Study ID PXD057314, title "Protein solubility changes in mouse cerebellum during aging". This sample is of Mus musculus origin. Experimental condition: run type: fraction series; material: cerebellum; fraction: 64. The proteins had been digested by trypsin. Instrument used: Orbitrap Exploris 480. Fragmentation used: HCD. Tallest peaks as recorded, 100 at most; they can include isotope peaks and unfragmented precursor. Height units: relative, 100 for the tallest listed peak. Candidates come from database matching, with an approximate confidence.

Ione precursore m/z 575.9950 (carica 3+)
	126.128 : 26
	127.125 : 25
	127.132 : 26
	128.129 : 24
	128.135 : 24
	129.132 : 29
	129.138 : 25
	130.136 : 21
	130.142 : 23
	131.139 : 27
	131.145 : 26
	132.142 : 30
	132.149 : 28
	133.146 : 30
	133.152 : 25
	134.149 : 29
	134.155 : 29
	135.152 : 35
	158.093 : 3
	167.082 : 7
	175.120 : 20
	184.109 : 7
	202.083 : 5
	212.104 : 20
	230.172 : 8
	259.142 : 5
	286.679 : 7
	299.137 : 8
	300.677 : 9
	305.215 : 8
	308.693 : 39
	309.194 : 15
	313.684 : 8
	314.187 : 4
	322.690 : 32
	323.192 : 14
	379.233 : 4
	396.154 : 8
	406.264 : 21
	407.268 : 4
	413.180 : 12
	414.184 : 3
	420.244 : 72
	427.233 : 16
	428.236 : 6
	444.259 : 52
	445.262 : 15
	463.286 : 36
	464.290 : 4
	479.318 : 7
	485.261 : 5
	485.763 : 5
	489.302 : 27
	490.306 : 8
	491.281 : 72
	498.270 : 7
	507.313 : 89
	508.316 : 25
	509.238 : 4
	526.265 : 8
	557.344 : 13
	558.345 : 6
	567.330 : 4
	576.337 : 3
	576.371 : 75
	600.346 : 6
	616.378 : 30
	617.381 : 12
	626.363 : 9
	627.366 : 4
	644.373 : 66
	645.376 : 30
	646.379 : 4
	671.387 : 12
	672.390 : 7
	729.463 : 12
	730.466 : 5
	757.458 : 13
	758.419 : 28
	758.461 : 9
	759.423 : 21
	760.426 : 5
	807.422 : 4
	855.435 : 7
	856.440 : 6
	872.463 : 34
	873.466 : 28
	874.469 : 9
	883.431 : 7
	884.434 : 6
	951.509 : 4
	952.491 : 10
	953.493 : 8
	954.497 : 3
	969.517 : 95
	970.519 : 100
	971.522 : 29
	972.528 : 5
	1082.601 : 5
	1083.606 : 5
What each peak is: 175.120 [y1+ +R] | 444.259 [y4+ +PAT] | 557.344 [y5+ +L] | 671.387 [y6+ +N] | 758.419 [y7+ +S] | 872.463 [y8+ +N] | 969.517 [y9+ +P] | 485.261 [y9++] | 1082.601 [y10+ +L] | 406.264 [b1+ +(tmtpro)-T] | 507.313 [b2+ +T] | 644.373 [b3+ +H] | 322.690 [b3++] | 757.458 [b4+ +L] | 379.233 [b4++] | 158.093 [y1-NH3+] | 259.142 [y2-NH3+] | 427.233 [y4-NH3+] | 855.435 [y8-NH3+] | 952.491 [y9-NH3+] | 489.302 [b2-H2O+] | 626.363 [b3-H2O+] | 313.684 [b3-H2O++] | 479.318 [a2+] | 616.378 [a3+] | 729.463 [a4+] | 184.109 [internal PN-CO] | 202.083 [internal NS] | 212.104 [internal PN] | 299.137 [internal PNS] | 413.180 [internal PNSN] | 526.265 [internal PNSNL] | 305.215 [tag ion] | 126.128 [reporter] | 127.125 [reporter] | 127.132 [reporter] | 128.129 [reporter] | 128.135 [reporter] | 129.132 [reporter] | 129.138 [reporter] | 130.136 [reporter] | 130.142 [reporter] | 131.139 [reporter] | 131.145 [reporter] | 132.142 [reporter] | 132.149 [reporter] | 133.146 [reporter] | 133.152 [reporter] | 134.149 [reporter] | 134.155 [reporter] | 135.152 [reporter] | 314.187 [b3-H2O++ M+1] | 323.192 [b3++ M+1] | 407.268 [b1+ M+1] | 414.184 [internal PNSN M+1] | 428.236 [y4-NH3+ M+1] | 445.262 [y4+ M+1] | 485.763 [y9++ M+1] | 490.306 [b2-H2O+ M+1] | 508.316 [b2+ M+1] | 558.345 [y5+ M+1] | 617.381 [a3+ M+1] | 627.366 [b3-H2O+ M+1] | 645.376 [b3+ M+1] | 646.379 [b3+ M+2] | 672.390 [y6+ M+1] | 730.466 [a4+ M+1] | 758.461 [b4+ M+1] | 759.423 [y7+ M+1] | 760.426 [y7+ M+2] | 856.440 [y8-NH3+ M+1] | 873.466 [y8+ M+1] | 874.469 [y8+ M+2] | 953.493 [y9-NH3+ M+1] | 954.497 [y9-NH3+ M+2] | 970.519 [y9+ M+1] | 971.522 [y9+ M+2] | 972.528 [y9+ M+3] | 1083.606 [y10+ M+1]
First choice: (tmtpro)-TTHLPNSNLPATR
How sure: very high, 99%
Could also be: n/a
Formula: C68[13C]7H125N21[15N]2O23 | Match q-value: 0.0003 | Organism: Mus musculus | Observed mass: 1724.963 Da | Stretches of unproven order: P10-T12